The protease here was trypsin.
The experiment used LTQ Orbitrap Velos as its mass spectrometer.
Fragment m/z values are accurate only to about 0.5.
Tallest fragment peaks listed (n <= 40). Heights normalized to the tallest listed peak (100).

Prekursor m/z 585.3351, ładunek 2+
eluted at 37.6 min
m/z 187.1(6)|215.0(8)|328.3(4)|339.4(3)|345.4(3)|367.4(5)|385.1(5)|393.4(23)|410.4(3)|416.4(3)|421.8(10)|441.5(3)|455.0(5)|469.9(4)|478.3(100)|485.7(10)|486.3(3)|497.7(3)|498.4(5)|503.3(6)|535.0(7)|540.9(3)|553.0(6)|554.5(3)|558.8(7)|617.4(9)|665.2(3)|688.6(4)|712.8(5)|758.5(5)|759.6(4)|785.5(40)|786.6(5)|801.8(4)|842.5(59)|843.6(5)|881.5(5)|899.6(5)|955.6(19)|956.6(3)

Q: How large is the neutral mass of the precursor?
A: It comes to 1168.656 Da, via (m/z − 1.00728) × 2.

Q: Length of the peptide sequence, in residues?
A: 12 amino acid residues.

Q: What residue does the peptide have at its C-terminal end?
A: Arginine, R.

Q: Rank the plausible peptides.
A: TLLGPANSAVAR
Confidence: high, 99%
Lower-ranked matches: nothing close

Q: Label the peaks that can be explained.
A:
| m/z | ion |
|---|---|
| 478.3 | y10++ |
| 842.5 | y9+ |
| 785.5 | y8+ |
| 393.4 | y8++ |
| 955.6 | y10+ |
| 421.8 | y9++ |
| 617.4 | y6+ |
| 535.0 | y11++ |
| 503.3 | y5+ |
| 843.6 | y9+ 13C |
| 367.4 | b4-H2O+ |
| 786.6 | y8+ 13C |
| 956.6 | y10+ 13C |
| 416.4 | y4+ |
| 486.3 | y5-NH3+ |
| 345.4 | y3+ |

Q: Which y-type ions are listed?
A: y3, y4, y5, y6, y8, y9, y10 and y11.

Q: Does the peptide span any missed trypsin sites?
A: Missed cleavages: none.

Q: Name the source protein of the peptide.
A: Nucleoside diphosphate kinase homolog 7 (NME7, A0A8V0XQQ4), residues 174 to 185.